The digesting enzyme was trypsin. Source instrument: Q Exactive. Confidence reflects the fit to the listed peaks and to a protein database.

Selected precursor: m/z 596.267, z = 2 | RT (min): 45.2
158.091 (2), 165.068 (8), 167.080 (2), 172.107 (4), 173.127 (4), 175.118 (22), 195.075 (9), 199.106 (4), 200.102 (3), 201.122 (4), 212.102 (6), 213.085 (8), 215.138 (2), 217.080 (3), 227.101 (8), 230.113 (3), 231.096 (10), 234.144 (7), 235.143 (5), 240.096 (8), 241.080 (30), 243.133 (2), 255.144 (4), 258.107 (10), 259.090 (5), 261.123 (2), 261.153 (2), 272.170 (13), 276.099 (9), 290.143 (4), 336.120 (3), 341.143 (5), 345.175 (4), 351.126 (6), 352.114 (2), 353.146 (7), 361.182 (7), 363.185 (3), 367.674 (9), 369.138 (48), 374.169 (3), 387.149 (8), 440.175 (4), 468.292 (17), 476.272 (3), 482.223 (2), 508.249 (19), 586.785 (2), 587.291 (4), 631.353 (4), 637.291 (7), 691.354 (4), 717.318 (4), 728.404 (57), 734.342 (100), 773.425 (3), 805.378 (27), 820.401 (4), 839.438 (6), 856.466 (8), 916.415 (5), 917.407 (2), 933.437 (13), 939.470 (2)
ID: EEQAPEFADR - 99%
PTMs: none
Intensity explained: 61%
Bond coverage: 8 of 9
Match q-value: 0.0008
Measured neutral mass: 1190.519 Da
Stretches of unproven order: none
Peak annotations: 175.118 y1 +R, 290.143 y2 +D, 361.182 y3 +A, 508.249 y4 +F, 637.291 y5 +E, 734.342 y6 +P, 367.674 y6(2+), 805.378 y7 +A, 933.437 y8 +Q, 259.090 b2 +EE, 387.149 b3 +Q, 158.091 y1-NH3, 717.318 y6-NH3, 916.415 y8-NH3, 241.080 b2-H2O, 369.138 b3-H2O, 440.175 b4-H2O, 231.096 a2, 172.107 int(QA-CO), 199.106 int(PE-CO), 200.102 int(QA), 227.101 int(PE), 230.113 int(EQ-CO), 240.096 int(EQ-H2O), 258.107 int(EQ), 374.169 int(PEF)